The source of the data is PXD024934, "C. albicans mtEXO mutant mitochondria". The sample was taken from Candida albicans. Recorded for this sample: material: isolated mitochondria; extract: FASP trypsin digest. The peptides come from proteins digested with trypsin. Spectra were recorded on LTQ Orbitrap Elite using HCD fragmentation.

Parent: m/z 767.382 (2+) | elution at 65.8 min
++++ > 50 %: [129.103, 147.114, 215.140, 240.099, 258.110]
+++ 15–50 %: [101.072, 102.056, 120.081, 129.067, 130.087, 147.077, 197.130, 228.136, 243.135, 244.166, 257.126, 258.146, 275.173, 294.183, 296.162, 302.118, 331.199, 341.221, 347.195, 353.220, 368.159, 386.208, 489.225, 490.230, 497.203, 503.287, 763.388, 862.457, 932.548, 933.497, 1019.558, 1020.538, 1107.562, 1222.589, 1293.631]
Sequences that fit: {"EQQEFQQIVEQK": 0.90}
Modified residues: none
Bonds covered: 5 of 11
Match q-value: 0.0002
Order taken from the database: E1-Q2, Q3-E4, F5-I8, V9-E10
Marked peaks: {"147.11": "y1", "275.17": "y2", "503.29": "y4", "1019.56": "y8", "258.11": "b2", "129.10": "y1-H2O", "130.09": "y1-NH3", "258.15": "y2-NH3", "386.21": "y3-H2O", "240.10": "b2-H2O", "368.16": "b3-H2O", "497.20": "b4-H2O", "102.06": "a1", "341.22": "QIV internal", "101.07": "immonium Q", "120.08": "immonium F"}